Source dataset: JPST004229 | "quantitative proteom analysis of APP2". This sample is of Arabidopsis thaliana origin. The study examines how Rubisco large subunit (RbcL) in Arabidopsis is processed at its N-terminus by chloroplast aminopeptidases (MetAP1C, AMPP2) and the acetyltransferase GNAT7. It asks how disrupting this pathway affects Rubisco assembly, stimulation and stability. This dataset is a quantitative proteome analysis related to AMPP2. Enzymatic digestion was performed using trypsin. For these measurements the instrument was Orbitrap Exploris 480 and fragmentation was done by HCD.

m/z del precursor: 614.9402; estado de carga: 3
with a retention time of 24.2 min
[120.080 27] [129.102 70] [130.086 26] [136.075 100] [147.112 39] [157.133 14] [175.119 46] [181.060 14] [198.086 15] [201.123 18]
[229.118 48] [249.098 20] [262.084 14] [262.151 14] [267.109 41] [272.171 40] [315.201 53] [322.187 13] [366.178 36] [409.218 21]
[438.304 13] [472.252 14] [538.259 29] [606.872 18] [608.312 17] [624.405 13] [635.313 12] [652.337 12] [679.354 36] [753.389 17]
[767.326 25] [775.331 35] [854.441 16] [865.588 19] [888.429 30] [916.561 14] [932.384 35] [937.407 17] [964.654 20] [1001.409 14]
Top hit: AIHSAQAYSM(ox)NDEFSR (confident)
PTMs: oxidation on M10
Chemical formula: C77H115N23O28S
Calculated mass: 1841.8003 Da
Precursor mass error: -0.8 ppm
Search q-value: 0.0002
Measured neutral mass: 1841.799 Da
Residues the ladder does not order: A1-H3, A5-Q6, S9-M10, N11-D12, E13-F14
Fragment annotation:
- 120.080: F immonium
- 136.075: Y immonium
- 157.133: a2
- 175.119: y1
- 262.151: y2
- 322.187: b3
- 409.218: b4
- 538.259: y4
- 608.312: b6
- 679.354: b7
- 767.326: y6
- 1001.409: y8